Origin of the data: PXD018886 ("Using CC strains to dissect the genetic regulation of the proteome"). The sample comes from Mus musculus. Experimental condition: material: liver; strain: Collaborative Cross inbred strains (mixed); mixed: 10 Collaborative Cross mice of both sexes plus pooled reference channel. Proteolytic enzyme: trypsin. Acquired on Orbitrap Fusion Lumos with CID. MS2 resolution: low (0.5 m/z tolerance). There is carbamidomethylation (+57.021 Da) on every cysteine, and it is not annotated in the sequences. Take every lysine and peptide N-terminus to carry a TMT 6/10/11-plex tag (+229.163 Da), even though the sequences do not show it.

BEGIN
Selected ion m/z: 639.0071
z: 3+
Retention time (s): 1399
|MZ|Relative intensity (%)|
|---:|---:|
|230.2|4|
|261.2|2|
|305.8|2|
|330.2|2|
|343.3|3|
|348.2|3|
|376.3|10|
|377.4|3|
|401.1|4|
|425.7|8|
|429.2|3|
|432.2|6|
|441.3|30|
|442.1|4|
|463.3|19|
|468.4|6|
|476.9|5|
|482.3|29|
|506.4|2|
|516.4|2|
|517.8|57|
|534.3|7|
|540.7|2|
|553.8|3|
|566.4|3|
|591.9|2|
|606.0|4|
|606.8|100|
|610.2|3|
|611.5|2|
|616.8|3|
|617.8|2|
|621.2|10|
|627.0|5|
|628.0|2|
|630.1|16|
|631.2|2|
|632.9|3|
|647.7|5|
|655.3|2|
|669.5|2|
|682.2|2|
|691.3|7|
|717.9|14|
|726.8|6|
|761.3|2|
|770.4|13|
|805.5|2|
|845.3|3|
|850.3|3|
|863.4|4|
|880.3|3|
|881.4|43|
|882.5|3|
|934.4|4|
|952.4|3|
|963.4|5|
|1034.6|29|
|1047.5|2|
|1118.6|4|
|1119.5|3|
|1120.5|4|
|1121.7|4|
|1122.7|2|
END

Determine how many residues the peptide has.
It has 13 residues.

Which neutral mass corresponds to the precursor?
Taking the proton mass 1.00728 off the m/z and then multiplying by 3 gives 1913.999 Da.

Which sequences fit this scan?
M[Oxidation]TQPM[Oxidation]IAPYSASK
Match confidence: 0.99

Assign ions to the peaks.
y1 +K = 376.3, y2 +S = 463.3, y3 +A = 534.3, y4 +S = 621.2, y6 +PY = 881.4, y6²⁺ = 441.3, y7 +A = 952.4, y7²⁺ = 476.9, y9²⁺ +M[Oxidation]I = 606.8, b5 = 850.3, b6 +I = 963.4, b6²⁺ = 482.3, b7 +A = 1034.6, b7²⁺ = 517.8, b8²⁺ +P = 566.4, b10²⁺ +YS = 691.3, b11²⁺ +A = 726.8, b11-H2O²⁺ = 717.9, b12²⁺ or y12²⁺ = 770.4, y1 M+1 = 377.4, y6 M+1 = 882.5

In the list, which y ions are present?
y1, y2, y3, y4, y6, y7 and y9.

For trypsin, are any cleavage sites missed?
Missed cleavages: none.